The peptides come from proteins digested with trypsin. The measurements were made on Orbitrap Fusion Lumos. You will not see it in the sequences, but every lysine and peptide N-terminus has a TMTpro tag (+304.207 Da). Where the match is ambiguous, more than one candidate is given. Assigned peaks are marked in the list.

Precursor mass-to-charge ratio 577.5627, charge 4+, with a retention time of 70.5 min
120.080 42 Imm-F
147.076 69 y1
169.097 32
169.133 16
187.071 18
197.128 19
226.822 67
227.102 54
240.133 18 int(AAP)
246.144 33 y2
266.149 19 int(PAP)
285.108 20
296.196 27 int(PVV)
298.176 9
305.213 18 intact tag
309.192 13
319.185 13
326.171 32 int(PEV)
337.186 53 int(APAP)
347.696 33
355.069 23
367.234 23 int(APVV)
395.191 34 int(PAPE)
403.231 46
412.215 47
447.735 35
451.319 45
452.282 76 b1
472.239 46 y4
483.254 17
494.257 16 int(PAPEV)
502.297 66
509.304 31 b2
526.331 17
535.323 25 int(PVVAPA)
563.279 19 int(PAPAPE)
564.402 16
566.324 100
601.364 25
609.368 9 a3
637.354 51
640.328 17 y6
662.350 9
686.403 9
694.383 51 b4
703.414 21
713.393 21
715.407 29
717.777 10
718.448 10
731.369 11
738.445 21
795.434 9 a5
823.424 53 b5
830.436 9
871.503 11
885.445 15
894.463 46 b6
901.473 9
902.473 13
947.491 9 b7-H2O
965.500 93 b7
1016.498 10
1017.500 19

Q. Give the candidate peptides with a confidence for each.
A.
1. FGQGEAAPVVAPAPAPAPEVQ | 99%

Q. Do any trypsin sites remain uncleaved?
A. It has none.

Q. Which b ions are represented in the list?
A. b1, b2, b4, b5, b6 and b7.

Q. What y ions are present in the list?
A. y1, y2, y4 and y6.

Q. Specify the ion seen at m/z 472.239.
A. The peak at m/z 472.239 is assigned to y4, which represents the last 4 residues (PEVQ), charge 1+.